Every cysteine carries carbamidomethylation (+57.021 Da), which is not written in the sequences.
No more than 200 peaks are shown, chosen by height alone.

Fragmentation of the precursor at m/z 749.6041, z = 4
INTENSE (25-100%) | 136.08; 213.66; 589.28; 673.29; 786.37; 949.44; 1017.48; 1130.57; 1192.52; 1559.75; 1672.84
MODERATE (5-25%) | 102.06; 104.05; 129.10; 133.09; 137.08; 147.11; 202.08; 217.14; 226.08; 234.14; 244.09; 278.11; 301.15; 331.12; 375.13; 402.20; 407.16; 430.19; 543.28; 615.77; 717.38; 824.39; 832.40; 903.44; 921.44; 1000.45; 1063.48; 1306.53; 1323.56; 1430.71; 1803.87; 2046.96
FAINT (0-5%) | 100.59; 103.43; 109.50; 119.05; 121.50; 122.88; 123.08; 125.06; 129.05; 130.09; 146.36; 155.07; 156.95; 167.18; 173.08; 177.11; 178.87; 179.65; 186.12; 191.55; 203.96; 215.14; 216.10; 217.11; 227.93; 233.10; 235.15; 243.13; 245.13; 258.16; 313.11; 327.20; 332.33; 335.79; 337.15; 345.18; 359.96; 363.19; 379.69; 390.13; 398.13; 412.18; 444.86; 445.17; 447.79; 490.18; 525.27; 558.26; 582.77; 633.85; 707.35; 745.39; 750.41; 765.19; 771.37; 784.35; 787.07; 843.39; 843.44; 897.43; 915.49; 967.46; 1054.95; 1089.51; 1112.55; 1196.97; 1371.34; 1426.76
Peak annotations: 147.11 (y1) | 234.14 (y2) | 363.19 (y3) | 589.28 (y5) | 717.38 (y6) | 832.40 (y7) | 903.44 (y8) | 1017.48 (y9) | 1130.57 (y10) | 1430.71 (y13) | 1559.75 (y14) | 1672.84 (y15) | 1803.87 (y16) | 2046.96 (y18) | 258.16 (b2) | 558.26 (b5) | 673.29 (b6) | 337.15 (b6²⁺) | 786.37 (b7) | 949.44 (b8) | 1063.48 (b9) | 1192.52 (b10) | 1323.56 (b11) | 129.10 (y1-H2O) | 130.09 (y1-NH3) | 345.18 (y3-H2O) | 1000.45 (y9-NH3) | 1112.55 (y10-H2O) | 707.35 (y13-NH3²⁺) | 771.37 (y14-H2O²⁺) | 1306.53 (b11-NH3) | 921.44 (a8) | 202.08 (SN internal) | 215.14 (IE-CO internal) | 216.10 (NE-CO internal) | 217.14 (MI-CO internal) | 226.08 (NE-H2O internal) | 243.13 (IE internal) | 244.09 (NE internal) | 245.13 (MI internal) | 278.11 (YN internal) | 301.15 (SNV internal) | 313.11 (ESN-H2O internal) | 327.20 (NVI internal) | 331.12 (ESN internal) | 375.13 (NEM internal) | 407.16 (YNE internal) | 430.19 (ESNV internal) | 102.06 (E immonium) | 104.05 (M immonium) | 136.08 (Y immonium) | 137.08 (Y immonium M+1) | 235.15 (y2 M+1)
Likeliest peptide: TREGNDLYNEMIESNVINADKPEESK
P(correct): 99%
Chemical formula: C124H199N35O49S
Monoisotopic mass: 2994.3877 Da
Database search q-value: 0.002
Source protein: ATP synthase subunit beta (atpD, P26527)
Position in protein: 196-221
Taxon: Synechocystis sp.
Order not shown by the fragments: T1-R2, E3-N5, S14-V16, P22-E23

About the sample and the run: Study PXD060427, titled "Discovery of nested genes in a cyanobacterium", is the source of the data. Derived from Synechocystis sp. PCC 6803. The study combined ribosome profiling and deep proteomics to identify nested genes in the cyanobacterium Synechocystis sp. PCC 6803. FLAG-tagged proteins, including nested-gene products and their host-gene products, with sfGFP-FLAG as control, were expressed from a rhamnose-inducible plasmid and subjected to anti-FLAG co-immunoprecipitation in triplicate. The sample: strain: PCC 6803 wild type; material: cells; genotype: wild type carrying rhamnose-inducible FLAG-tagged protein plasmid; medium: CD medium, high-density cultivation; time: 24 h after rhamnose induction; extract: anti-FLAG co-immunoprecipitation eluate. Protease for the digest: trypsin. Instrument | Q Exactive HF. These are deconvoluted peaks, so an ion of higher charge, the precursor included, can appear at its 1+ m/z.